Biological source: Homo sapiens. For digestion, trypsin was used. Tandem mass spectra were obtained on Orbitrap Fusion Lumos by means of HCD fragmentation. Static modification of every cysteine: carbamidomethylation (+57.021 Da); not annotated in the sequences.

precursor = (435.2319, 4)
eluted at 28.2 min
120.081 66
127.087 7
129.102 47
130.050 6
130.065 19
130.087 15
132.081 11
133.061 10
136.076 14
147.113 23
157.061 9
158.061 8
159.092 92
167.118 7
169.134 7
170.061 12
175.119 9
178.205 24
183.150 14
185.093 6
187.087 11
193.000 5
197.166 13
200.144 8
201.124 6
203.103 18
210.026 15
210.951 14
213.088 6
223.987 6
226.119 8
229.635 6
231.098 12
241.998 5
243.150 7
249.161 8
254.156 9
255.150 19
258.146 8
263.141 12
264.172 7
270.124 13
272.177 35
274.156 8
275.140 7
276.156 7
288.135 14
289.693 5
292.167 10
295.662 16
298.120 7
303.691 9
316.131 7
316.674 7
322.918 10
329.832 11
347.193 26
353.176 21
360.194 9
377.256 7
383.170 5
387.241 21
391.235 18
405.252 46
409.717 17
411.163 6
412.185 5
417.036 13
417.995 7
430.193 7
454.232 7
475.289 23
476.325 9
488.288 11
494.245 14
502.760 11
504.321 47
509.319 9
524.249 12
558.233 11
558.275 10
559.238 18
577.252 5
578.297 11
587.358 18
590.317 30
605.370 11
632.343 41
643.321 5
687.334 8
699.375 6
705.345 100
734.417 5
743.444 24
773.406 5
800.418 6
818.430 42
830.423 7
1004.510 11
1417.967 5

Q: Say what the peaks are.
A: [(147.113, "y1 +K"), (276.156, "y2 +E"), (347.193, "y3 +A"), (475.289, "y4 +K"), (590.317, "y5 +D"), (295.662, "y5²⁺"), (705.345, "y6 +N[+0.9840]"), (353.176, "y6²⁺"), (818.430, "y7 +L"), (409.717, "y7²⁺"), (1004.510, "y8 +W"), (502.760, "y8²⁺"), (292.167, "b2 +KY"), (405.252, "b3 +L"), (504.321, "b4 +V"), (605.370, "b5 +T"), (734.417, "b6 +E"), (129.102, "y1-H2O"), (130.087, "y1-NH3"), (258.146, "y2-H2O"), (229.635, "y4-NH3²⁺"), (687.334, "y6-H2O"), (800.418, "y7-H2O"), (494.245, "y8-NH3²⁺"), (558.275, "y9-H2O²⁺"), (274.156, "b2-H2O"), (275.140, "b2-NH3"), (387.241, "b3-H2O"), (587.358, "b5-H2O"), (264.172, "a2"), (377.256, "a3"), (476.325, "a4"), (201.124, "int(VT)"), (203.103, "int(TE-CO)"), (213.088, "int(TE-H2O)"), (231.098, "int(TE)"), (288.135, "int(EW-CO)"), (298.120, "int(EW-H2O)"), (316.131, "int(EW)"), (430.193, "int(N[+0.9840]DKA)"), (136.076, "imm Y"), (159.092, "imm W")]

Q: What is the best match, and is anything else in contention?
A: KYLVTEWLN[+0.9840]DKAEK, probability 99%

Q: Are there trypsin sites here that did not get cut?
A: Yes, 2: after K1 and K11.